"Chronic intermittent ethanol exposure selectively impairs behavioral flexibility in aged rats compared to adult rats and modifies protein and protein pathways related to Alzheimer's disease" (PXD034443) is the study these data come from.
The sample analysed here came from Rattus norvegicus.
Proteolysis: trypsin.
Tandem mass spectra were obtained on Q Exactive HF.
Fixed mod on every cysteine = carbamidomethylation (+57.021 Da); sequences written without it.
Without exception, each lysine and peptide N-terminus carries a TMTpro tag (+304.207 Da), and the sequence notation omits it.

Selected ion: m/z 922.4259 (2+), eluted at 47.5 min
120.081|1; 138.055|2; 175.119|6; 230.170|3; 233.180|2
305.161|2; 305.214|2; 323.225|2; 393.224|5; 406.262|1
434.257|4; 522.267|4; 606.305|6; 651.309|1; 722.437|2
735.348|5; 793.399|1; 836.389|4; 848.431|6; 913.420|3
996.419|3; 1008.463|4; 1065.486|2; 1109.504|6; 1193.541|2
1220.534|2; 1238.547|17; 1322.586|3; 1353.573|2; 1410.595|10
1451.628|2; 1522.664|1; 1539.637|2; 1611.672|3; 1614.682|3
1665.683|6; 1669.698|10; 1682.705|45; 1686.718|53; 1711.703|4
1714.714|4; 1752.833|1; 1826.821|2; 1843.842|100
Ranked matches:
  EGDELCGQEEAFR, 99%
Theoretical neutral mass: 1842.8379 Da; Precursor mass error: -0.3 ppm; Intensity explained: 58%; Order taken from the database: none
Fragment matches:
120.081|1 = immonium F; 138.055|2 = none; 175.119|6 = y1; 230.170|3 = none; 233.180|2 = none
305.161|2 = y2-NH3; 305.214|2 = cleaved tag; 323.225|2 = none; 393.224|5 = y3; 406.262|1 = a1
434.257|4 = b1; 522.267|4 = y4; 606.305|6 = b3; 651.309|1 = y5; 722.437|2 = none
735.348|5 = b4; 793.399|1 = none; 836.389|4 = y7; 848.431|6 = b5; 913.420|3 = parent-H2O^2+
996.419|3 = y8; 1008.463|4 = b6; 1065.486|2 = b7; 1109.504|6 = y9; 1193.541|2 = b8
1220.534|2 = y10-H2O; 1238.547|17 = y10; 1322.586|3 = b9; 1353.573|2 = y11; 1410.595|10 = y12
1451.628|2 = b10; 1522.664|1 = b11; 1539.637|2 = none; 1611.672|3 = none; 1614.682|3 = none
1665.683|6 = none; 1669.698|10 = none; 1682.705|45 = none; 1686.718|53 = none; 1711.703|4 = none
1714.714|4 = none; 1752.833|1 = none; 1826.821|2 = none; 1843.842|100 = parent